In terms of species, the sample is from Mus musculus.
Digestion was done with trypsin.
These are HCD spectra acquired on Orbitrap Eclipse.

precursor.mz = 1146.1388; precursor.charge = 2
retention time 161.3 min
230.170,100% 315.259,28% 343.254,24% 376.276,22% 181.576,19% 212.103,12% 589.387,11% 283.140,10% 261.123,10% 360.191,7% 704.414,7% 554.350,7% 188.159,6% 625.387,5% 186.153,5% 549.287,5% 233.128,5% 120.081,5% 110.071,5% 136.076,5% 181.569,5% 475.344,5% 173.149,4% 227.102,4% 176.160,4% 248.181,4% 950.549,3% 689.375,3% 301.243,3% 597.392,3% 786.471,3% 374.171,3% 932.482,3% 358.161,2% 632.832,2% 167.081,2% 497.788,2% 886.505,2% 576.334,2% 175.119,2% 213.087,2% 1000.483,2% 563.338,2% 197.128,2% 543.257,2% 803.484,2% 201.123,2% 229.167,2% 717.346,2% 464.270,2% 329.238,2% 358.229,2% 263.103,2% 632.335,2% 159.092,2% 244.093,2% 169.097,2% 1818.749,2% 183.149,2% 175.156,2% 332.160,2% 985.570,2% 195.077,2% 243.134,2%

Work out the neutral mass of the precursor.
In daltons, 2290.263, from (m/z − 1.00728) × 2.

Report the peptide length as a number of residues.
A total of 16 residues.

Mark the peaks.
ion	m/z
F immonium	120.08
Y immonium	136.08
tag ion	230.17
internal-PNA	283.14
a1	315.26
internal-APY	332.16
b1	343.25
internal-LED	358.16
internal-PYV	360.19
y1	376.28
y2	475.34
internal-PNAPY	543.26
b3	554.35
y3	589.39
a4	597.39
b4	625.39
y4	704.41
internal-PYVLED	717.35
y5	803.48
y6	950.55

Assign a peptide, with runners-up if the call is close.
{"[+229.1629]-IPNAPYVLEDFVDNVK[+229.1629]": 0.99}

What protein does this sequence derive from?
AP-4 complex subunit beta-1 (Ap4b1, Q9WV76), residues 450 to 465; the same sequence is also encoded elsewhere (other genes: 2).